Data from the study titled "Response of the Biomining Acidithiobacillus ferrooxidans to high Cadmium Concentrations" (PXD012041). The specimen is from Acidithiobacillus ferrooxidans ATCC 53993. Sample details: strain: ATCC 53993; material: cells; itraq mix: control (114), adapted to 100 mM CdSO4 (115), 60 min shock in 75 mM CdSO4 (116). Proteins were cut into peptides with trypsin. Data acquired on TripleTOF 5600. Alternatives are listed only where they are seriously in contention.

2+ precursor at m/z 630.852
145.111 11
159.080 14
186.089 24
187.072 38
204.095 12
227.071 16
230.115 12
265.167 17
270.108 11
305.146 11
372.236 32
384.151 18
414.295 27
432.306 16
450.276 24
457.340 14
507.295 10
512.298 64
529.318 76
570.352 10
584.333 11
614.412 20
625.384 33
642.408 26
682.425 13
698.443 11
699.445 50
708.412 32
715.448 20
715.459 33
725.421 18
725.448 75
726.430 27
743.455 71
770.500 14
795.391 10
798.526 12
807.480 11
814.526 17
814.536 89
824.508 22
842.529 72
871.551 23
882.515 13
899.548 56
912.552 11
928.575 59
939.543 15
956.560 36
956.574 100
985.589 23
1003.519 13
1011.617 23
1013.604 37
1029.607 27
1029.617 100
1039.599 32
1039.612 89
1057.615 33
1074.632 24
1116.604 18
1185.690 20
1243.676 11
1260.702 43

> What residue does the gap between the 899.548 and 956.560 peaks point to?
The gap amounts to 57.012; the matching residue is glycine (G) at residue mass 57.021.

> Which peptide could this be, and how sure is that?
* [iTRAQ4plex]-IRDLTVGGTQG [confident]

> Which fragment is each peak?
145.111 is intact tag; 186.089 is y2-H2O; 187.072 is y2-NH3; 204.095 is y2; 230.115 is internal TQ; 305.146 is y3; 372.236 is b5++; 414.295 is b2; 450.276 is b7++; 512.298 is b3-NH3; 529.318 is b3; 584.333 is b10-H2O++; 614.412 is a4; 625.384 is b4-NH3; 642.408 is b4; 715.459 is a5; 725.448 is b5-H2O; 726.430 is b5-NH3; 743.455 is b5; 814.526 is a6; 824.508 is b6-H2O; 842.529 is b6; 871.551 is a7; 882.515 is b7-NH3; 899.548 is b7; 928.575 is a8; 939.543 is b8-NH3; 956.560 is b8; 1003.519 is y10; 1029.617 is a9; 1039.599 is b9-H2O; 1057.615 is b9; 1185.690 is b10; 1260.702 is precursor